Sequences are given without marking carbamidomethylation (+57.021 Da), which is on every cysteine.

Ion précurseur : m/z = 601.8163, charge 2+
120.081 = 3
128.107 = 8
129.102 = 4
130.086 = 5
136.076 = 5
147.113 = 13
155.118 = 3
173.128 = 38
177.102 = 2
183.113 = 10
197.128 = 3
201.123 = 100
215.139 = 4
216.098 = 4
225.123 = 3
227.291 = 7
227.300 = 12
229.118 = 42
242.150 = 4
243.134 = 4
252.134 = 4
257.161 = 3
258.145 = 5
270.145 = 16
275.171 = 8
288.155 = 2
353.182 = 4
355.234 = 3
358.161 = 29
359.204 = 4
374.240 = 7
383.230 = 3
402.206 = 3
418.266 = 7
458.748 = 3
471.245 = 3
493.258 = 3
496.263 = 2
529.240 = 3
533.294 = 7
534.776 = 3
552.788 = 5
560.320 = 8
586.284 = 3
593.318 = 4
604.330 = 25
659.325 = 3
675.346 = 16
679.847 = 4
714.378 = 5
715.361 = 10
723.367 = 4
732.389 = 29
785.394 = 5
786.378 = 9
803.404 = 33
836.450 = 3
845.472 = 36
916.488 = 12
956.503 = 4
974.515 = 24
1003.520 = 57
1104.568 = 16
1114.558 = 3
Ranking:
#1 DLELQADSAIK | confident
Formula: C51H87N13O20
Precursor error: -0.8 ppm
Cleavages seen: 7 of 10
Protein match: Myosin-11 (MYH11, P35749)
Protein positions: 1628-1638
Organism: Homo sapiens
Neutral mass: 1201.618 Da
Annotation: 129.102 is y1-H2O | 130.086 is y1-NH3 | 147.113 is y1 | 201.123 is a2 | 215.139 is internal-LE-CO | 225.123 is internal-LE-H2O | 229.118 is b2 | 242.150 is internal-LQ | 243.134 is internal-LE | 258.145 is y5-H2O(2+) | 358.161 is b3 | 418.266 is y4 | 471.245 is b4 | 533.294 is y5 | 604.330 is y6 | 714.378 is y7-H2O | 715.361 is y7-NH3 | 732.389 is y7 | 845.472 is y8 | 956.503 is y9-H2O | 974.515 is y9
Probably mixed in: VTSIQDWVQK (2+), giving 275.171 is y2 | 288.155 is b3 | 374.240 is y3 | 560.320 is y4 | 675.346 is y5 | 803.404 is y6 | 916.488 is y7 | 1003.520 is y8 | 1104.568 is y9

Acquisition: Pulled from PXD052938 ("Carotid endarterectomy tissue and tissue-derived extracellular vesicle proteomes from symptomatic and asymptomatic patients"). The sample under study is from Homo sapiens. Digestion of the proteins employed trypsin. Data were collected with HCD fragmentation on Orbitrap Exploris 480.